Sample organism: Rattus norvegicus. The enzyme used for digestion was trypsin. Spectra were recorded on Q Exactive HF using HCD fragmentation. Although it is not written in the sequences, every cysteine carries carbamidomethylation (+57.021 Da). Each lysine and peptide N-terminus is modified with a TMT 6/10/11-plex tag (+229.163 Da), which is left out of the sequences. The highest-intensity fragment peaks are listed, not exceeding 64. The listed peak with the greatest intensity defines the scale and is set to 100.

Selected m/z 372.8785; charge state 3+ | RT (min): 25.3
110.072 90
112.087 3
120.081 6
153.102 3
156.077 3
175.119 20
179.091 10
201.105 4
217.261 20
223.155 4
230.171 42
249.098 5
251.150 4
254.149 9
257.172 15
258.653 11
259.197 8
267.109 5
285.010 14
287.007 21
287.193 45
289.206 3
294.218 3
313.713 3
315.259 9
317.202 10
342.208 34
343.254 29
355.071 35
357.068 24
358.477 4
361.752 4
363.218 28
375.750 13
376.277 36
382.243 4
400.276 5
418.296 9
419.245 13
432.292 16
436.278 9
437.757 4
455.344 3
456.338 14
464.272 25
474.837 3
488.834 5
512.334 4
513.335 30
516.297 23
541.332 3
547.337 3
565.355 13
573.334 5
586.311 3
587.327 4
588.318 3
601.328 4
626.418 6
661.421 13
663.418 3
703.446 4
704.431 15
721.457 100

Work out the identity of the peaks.
110.072: imm(H), 112.087: imm(R-NH3), 120.081: imm(F), 175.119: y1, 230.171: cleaved tag, 258.653: y4++, 289.206: a1, 317.202: b1, 419.245: y3, 436.278: a2, 464.272: b2, 516.297: y4, 573.334: a3, 601.328: b3

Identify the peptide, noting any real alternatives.
1. SFHPMLR, probability 0.90